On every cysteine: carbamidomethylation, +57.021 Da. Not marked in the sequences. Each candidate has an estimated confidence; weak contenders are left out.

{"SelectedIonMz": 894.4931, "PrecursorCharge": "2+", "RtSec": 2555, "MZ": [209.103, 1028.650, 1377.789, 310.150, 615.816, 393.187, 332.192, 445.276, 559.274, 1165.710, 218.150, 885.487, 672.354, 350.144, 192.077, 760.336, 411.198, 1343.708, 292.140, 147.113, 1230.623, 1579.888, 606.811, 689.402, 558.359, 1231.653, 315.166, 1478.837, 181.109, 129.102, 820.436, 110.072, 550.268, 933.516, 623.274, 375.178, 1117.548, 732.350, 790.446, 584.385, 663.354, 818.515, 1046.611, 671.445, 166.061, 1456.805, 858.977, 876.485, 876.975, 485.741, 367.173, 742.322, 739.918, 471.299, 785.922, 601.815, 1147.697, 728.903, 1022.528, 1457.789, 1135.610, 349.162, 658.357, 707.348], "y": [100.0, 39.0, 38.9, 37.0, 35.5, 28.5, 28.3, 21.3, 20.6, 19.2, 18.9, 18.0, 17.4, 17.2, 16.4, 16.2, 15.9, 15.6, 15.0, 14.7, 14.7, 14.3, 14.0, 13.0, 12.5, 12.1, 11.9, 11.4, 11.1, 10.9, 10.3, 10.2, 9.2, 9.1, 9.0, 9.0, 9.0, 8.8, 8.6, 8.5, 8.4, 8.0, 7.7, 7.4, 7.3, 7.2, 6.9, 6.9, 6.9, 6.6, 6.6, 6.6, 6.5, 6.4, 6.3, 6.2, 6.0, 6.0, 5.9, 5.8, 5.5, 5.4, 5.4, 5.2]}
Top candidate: AHTTPDHPLFLLLNAK - almost certain, 99%
Modifications: none; Chemical formula: C83H130N22O22; Neutral mass: 1786.972 Da; Stretches of unproven order: P5-D6, P8-L9
Matched peaks: 110.072 Imm-H, 129.102 y(1)-H2O, 147.113 y(1), 181.109 a(2), 209.103 b(2), 218.150 y(2), 292.140 b(3)-H2O, 310.150 b(3), 315.166 y(3)-NH3, 332.192 y(3), 350.144 internal-PDH, 393.187 b(4)-H2O, 411.198 b(4), 445.276 y(4), 471.299 internal-PLFL, 485.741 b(9)^2, 550.268 b(10)-H2O^2, 558.359 y(5), 559.274 b(10)^2, 606.811 b(11)-H2O^2, 615.816 b(11)^2, 623.274 b(6), 663.354 b(12)-H2O^2, 671.445 y(6), 672.354 b(12)^2, 689.402 y(12)^2, 707.348 internal-PDHPLF, 728.903 b(13)^2, 739.918 y(13)^2, 742.322 b(7)-H2O, 760.336 b(7), 785.922 b(14)^2, 790.446 y(14)^2, 818.515 y(7), 858.977 y(15)^2, 885.487 precursor-H2O^2, 1028.650 y(9), 1117.548 b(10), 1165.710 y(10), 1230.623 b(11), 1343.708 b(12), 1377.789 y(12), 1456.805 b(13), 1478.837 y(13), 1579.888 y(14)

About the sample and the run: The sample: run type: standard. The fragments were produced by HCD. Source: synthetic peptides.